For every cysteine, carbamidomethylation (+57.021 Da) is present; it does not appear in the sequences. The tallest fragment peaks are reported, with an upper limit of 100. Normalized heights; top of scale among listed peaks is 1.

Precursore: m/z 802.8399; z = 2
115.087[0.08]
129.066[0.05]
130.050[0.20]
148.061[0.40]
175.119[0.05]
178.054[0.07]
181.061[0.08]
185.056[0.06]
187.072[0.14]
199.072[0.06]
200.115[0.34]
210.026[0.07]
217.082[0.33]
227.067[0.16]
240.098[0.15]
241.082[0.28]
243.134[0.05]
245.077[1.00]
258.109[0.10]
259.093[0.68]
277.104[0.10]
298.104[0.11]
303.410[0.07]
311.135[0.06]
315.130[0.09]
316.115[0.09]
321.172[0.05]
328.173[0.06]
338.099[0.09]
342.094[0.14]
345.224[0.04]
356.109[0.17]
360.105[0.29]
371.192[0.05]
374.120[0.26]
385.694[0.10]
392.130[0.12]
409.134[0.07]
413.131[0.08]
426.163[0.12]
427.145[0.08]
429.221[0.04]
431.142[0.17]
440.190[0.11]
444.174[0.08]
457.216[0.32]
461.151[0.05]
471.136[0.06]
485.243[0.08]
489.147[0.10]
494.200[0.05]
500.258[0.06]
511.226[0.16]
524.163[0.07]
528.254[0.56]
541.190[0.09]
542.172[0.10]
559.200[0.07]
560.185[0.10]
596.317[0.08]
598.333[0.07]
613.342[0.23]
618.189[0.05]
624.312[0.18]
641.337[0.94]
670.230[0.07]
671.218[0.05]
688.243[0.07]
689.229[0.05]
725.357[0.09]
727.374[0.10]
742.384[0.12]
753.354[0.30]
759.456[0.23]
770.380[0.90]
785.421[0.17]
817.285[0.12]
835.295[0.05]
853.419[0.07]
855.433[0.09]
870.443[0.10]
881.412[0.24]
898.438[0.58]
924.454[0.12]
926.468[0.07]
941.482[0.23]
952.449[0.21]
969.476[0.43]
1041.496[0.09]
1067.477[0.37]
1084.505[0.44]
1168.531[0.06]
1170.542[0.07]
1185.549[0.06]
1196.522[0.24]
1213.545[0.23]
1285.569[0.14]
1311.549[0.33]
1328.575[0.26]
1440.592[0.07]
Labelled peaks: y1 +E at 148.061; y2 +E at 277.104; y3 +D at 392.130; y7 at 835.295; b1 +(carb)-R at 200.115; b2 +Q at 328.173; b3 +E at 457.216; b4 +A at 528.254; b5 +L at 641.337; b6 +E at 770.380; b6(2+) at 385.694; b7 +Q at 898.438; b8 +A at 969.476; b8(2+) at 485.243; b9 +D at 1084.505; b10 +E at 1213.545; b11 +D at 1328.575; y1-H2O at 130.050; y2-H2O at 259.093; y3-H2O at 374.120; y5-H2O at 618.189; y6-H2O at 689.229; y7-H2O at 817.285; b3-NH3 at 440.190; b4-NH3 at 511.226; b5-NH3 at 624.312; b6-NH3 at 753.354; b7-NH3 at 881.412; b8-NH3 at 952.449; b9-NH3 at 1067.477; b10-NH3 at 1196.522; b11-NH3 at 1311.549; b12-NH3 at 1440.592; a3 at 429.221; a4 at 500.258; a5 at 613.342; a6 at 742.384; a7 at 870.443; a8 at 941.482; a10 at 1185.549; internal AD at 187.072; internal DE-CO at 217.082; internal DE-H2O at 227.067; internal QE-H2O at 240.098; internal LE at 243.134; internal DE at 245.077; internal QE at 258.109; internal ADE-H2O at 298.104; internal QAD at 315.130; internal ADE at 316.115; internal DED-H2O at 342.094; internal DED at 360.105; internal LEQ at 371.192; internal ADED at 431.142; internal EQAD at 444.174; internal DEDE at 489.147
Matches:
  (carb)-RQEALEQADEDEE, very likely, 90%
Molecular formula: C62H97N19O31 | Share of listed intensity explained: 78% | Bonds covered: 12 of 12 | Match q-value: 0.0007 | Protein: Uncharacterized protein (NITINOP_1491, A0A0S4KXU4) | Protein positions: 64-76 | Protein's organism: Candidatus Nitrospira

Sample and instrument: Species of origin: Candidatus Nitrospira inopinata. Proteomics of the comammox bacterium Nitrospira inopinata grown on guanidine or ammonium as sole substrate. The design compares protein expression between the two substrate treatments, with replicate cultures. Digestion: trypsin. Tandem mass spectra were obtained on Q Exactive HF by means of HCD fragmentation.